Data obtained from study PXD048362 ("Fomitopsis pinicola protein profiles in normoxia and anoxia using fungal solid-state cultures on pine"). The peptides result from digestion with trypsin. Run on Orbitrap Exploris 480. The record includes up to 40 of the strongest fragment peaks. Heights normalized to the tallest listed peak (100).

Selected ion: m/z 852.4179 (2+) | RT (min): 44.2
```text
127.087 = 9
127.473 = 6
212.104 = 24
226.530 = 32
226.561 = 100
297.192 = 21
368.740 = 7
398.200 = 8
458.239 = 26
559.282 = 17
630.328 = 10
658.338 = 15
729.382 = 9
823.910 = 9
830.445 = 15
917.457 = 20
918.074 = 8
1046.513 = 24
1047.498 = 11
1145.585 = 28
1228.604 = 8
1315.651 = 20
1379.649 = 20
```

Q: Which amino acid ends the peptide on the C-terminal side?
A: Arginine, R.

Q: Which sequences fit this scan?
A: GPGLSM[+15.9949]VESTAVTPEGR
Est. probability: 99%

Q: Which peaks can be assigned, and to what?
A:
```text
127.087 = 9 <a2+>
127.473 = 6 <n/a>
212.104 = 24 <b3+>
226.530 = 32 <n/a>
226.561 = 100 <n/a>
297.192 = 21 <n/a>
368.740 = 7 <n/a>
398.200 = 8 <n/a>
458.239 = 26 <y4+>
559.282 = 17 <y5+>
630.328 = 10 <n/a>
658.338 = 15 <n/a>
729.382 = 9 <y7+>
823.910 = 9 <y16++>
830.445 = 15 <y8+>
917.457 = 20 <y9+>
918.074 = 8 <n/a>
1046.513 = 24 <y10+>
1047.498 = 11 <n/a>
1145.585 = 28 <y11+>
1228.604 = 8 <b13-H2O+>
1315.651 = 20 <y13-CH4SO+>
1379.649 = 20 <y13+>
```

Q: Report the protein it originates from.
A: NADH:flavin oxidoreductase/NADH oxidase N-terminal domain-containing protein (FOMPIDRAFT_43421, S8EJL0, Fomitopsis schrenkii), residues 80 to 96.

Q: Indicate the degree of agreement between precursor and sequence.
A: The mass error is +1.0 ppm, as the calculated m/z is 852.4171.